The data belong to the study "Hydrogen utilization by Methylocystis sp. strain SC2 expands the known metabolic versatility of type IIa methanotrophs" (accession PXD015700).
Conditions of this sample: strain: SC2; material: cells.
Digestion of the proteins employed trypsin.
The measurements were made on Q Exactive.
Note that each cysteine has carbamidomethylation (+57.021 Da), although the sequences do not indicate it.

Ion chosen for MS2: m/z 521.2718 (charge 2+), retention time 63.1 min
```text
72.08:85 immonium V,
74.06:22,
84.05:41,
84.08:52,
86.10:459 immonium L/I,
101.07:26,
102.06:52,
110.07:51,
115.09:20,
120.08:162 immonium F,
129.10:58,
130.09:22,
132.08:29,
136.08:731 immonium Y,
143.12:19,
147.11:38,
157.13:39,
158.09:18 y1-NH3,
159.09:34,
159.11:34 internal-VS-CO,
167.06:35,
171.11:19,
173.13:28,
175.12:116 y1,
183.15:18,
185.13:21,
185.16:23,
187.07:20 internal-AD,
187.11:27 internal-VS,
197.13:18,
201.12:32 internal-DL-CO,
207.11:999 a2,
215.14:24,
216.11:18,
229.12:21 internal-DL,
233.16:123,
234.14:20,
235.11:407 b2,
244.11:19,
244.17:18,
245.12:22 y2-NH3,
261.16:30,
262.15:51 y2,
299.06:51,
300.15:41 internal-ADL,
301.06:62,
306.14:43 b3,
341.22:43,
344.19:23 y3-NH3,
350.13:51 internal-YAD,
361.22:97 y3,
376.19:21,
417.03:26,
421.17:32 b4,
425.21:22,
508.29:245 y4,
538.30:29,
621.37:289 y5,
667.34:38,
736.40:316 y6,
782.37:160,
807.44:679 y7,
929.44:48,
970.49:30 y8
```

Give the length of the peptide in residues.
It contains 9 residues.

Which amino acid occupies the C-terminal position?
Arginine, R.

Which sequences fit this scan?
AYADLFVSR
Certainty: almost certain
Other possibilities: none
Probably mixed in: LFDELSYR, charge 2, m/z 521.76; its peaks: b2 261.16, b3 376.19, y3 425.21, y4 538.30, y5 667.34, y6 782.37, y7 929.44